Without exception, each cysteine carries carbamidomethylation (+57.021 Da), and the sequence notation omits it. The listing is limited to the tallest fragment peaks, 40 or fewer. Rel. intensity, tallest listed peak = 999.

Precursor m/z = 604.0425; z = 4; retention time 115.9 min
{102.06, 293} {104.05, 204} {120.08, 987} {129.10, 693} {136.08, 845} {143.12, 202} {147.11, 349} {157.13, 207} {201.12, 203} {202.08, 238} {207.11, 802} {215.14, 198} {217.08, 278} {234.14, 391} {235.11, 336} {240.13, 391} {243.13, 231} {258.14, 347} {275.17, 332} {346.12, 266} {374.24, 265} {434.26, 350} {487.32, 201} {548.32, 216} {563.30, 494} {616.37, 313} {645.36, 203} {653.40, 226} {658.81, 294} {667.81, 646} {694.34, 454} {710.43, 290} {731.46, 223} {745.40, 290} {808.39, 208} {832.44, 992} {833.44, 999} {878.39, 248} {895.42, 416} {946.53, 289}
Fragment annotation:
m/z 147.11: y_1
m/z 234.14: y_2
m/z 434.26: y_4
m/z 563.30: y_5
m/z 694.34: y_6
m/z 808.39: y_7
m/z 895.42: y_8
m/z 258.14: b_2
m/z 667.81: b_11++
m/z 129.10: y_1-H2O
m/z 878.39: y_8-NH3
m/z 240.13: b_2-H2O
m/z 658.81: b_11-H2O++
m/z 102.06: a_1
m/z 104.05: immonium M
Call: EKSELKM[Oxidation]EIDDLASNMETVSK 90%
Modifications: oxidation on M7
Elemental formula: C99H169N25O40S2
Calculated monoisotopic mass: 2412.1400 Da
Precursor error: +0.4 ppm
Bond coverage: 9 of 20
Protein: Myosin-4 (Myh4, Q5SX39)
Location: 1224-1244
Taxon: Mus musculus

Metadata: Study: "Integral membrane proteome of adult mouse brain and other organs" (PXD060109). Organism(s): Mus musculus. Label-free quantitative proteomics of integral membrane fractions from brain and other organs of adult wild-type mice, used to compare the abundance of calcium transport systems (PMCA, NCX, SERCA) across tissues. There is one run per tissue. Conditions of this sample: genotype: wild type; material: skeletal muscle; extract: integral membrane fraction (carbonate-extracted); time: adult. The enzyme used for digestion was trypsin.